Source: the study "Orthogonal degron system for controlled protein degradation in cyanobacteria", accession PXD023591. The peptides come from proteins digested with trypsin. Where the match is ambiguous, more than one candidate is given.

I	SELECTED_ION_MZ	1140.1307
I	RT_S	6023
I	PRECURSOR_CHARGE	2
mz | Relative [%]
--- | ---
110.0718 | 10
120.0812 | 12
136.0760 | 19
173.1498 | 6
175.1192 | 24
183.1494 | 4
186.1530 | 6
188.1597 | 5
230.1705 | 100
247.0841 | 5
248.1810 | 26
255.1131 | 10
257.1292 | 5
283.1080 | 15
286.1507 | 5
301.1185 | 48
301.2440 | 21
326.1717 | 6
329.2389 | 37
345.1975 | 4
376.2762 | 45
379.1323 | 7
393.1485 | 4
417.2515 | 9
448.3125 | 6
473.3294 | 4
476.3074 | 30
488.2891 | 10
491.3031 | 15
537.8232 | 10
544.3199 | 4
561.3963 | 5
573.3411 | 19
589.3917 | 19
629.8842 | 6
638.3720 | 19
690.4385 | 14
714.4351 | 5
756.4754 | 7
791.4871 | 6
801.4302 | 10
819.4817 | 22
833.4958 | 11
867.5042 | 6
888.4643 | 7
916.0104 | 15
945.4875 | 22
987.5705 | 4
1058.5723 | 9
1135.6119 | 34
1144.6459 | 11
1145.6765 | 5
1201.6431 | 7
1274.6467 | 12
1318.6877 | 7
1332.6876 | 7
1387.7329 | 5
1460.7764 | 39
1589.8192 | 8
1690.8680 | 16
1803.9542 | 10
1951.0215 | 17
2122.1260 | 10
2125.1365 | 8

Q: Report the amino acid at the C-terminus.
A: Arginine (R).

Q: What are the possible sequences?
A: (tmt)-VFLTEPLDYSELVGAIQR (99%)

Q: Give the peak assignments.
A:
- 120.0812: F immonium
- 136.0760: Y immonium
- 175.1192: y1
- 230.1705: cleaved tag
- 286.1507: y2-NH3
- 301.2440: a1
- 326.1717: int PLD
- 329.2389: b1
- 448.3125: a2
- 476.3074: b2
- 544.3199: y5
- 561.3963: a3
- 589.3917: b3
- 690.4385: b4
- 756.4754: y7
- 791.4871: a5
- 819.4817: b5
- 867.5042: y8-H2O
- 1135.6119: y10
- 1144.6459: b8
- 1460.7764: y13
- 1589.8192: y14
- 1690.8680: y15
- 1803.9542: y16
- 1951.0215: y17

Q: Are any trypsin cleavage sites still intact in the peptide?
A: Zero.

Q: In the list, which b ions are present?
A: b1, b2, b3, b4, b5 and b8.

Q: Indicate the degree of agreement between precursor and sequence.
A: Theory gives m/z 1140.1279; the error is then +2.5 ppm.

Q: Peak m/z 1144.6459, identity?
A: m/z 1144.6459 is b8: the first 8 residues (VFLTEPLD), charge 1+.